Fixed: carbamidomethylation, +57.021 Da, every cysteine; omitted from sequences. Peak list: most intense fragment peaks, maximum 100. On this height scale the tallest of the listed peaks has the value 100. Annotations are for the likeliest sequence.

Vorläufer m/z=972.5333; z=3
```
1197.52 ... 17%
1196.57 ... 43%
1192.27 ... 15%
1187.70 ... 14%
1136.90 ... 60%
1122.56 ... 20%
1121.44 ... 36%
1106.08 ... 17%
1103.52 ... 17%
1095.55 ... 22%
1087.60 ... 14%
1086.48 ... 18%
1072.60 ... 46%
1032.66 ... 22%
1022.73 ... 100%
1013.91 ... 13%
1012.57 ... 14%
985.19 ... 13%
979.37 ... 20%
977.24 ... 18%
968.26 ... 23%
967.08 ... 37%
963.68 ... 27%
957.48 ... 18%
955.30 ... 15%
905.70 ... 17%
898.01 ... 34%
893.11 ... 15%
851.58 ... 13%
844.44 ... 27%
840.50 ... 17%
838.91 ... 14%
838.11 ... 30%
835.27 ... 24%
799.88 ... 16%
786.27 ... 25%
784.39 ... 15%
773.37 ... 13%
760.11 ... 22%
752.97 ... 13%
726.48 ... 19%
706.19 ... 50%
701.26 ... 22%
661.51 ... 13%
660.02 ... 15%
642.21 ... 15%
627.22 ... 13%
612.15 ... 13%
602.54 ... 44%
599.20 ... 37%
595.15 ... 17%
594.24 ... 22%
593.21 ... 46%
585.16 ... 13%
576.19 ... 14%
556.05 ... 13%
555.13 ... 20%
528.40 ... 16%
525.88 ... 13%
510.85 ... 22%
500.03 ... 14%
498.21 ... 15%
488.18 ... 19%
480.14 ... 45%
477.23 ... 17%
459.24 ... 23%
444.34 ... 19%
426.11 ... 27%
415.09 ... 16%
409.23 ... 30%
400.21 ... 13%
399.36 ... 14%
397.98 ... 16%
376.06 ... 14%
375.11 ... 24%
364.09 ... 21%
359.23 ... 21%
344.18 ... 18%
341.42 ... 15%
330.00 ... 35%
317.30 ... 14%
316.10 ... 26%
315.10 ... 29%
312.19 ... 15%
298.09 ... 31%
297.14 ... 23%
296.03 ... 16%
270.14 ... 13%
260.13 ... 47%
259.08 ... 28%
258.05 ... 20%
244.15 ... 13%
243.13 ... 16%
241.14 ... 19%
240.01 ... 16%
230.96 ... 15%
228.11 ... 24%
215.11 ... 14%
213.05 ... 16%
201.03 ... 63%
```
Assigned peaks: y3 +SIR 375.11; y4 +L 488.18; y5 +N 602.54; y6 +V 701.26; y7 +H 838.11; y9 +QE 1095.55; y10 +T 1196.57; y13++ +ALA 726.48; y14++ +F 799.88; y16++ +PV 898.01; y18++ +GT 977.24; b3 +HGT 296.03; b5 +IA 480.14; b6 +L 593.21; b6++ 297.14; b7 +I 706.19; b8 +E 835.27; b10++ +QG 510.85; b11 +T 1121.44; b11-H2O 1103.52; y16+++ or y10++ 599.20; b6 isotope 594.24; b11 isotope 1122.56; y10 isotope 1197.52
Call: HGTIALIEQGTPVFALATQEHVNLSIR (confident, 99%)
Molecular formula: C130H211N37O39
Monoisotopic mass: 2914.5665 Da
Intensity explained: 29%
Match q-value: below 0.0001
Protein match: Glutamine--fructose-6-phosphate aminotransferase [isomerizing] (glmS, P0CI73)
Residues: 500-526
Protein's organism: Bacillus subtilis
Precursor neutral mass: 2914.578 Da
Order not shown by the fragments: H1-T3, I4-A5, P12-V13, A15-A17, Q19-E20, S25-R27

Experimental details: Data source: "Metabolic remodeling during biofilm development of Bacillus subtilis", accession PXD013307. Species: Bacillus subtilis subsp. subtilis NCIB 3610 = ATCC 6051 = DSM 10. Conditions of this sample: strain: NCIB 3610; material: pellicle biofilm cells; time: 32 h. The protease here was trypsin. Fragmentation used: HCD. The fragment scans are low resolution (about ±0.5 m/z).